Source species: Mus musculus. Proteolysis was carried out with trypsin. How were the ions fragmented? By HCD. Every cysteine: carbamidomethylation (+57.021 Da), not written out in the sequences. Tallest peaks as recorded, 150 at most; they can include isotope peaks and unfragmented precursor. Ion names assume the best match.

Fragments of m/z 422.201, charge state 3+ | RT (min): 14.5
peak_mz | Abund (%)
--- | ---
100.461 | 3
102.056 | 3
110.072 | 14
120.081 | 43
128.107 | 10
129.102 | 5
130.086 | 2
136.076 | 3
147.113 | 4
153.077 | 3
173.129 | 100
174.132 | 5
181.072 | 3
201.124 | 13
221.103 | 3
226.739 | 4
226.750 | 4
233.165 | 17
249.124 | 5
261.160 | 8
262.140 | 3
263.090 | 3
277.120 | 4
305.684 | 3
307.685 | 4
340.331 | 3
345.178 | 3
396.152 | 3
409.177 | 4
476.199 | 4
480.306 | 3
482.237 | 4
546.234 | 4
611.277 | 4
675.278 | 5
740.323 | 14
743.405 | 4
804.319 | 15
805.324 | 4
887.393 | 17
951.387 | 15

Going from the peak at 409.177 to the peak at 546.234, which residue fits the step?
A difference of 137.057 is observed; it matches histidine (H), residue mass 137.059.

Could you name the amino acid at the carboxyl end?
K = lysine.

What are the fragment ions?
ion	m/z
a2	173.129
imm(F)	120.081
internal IF-CO	233.165
y7-CH4SO	887.393
y7	951.387
y6	804.319
imm(H)	110.072
y6-CH4SO	740.323
b2	201.124
internal IF	261.160
internal FE-CO	249.124
y1-H2O	129.102
y5	675.278
a2 isotope	174.132
y1	147.113
y4	546.234
y3	409.177
y5-CH4SO	611.277
y7++	476.199
y6 isotope	805.324
internal FE	277.120
y4-CH4SO	482.237
y3-CH4SO	345.178
internal EEH	396.152
imm(E)	102.056
y2	262.140
y1-NH3	130.086

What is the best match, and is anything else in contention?
SIIFEEHM[Oxidation]DK (prob. 99%)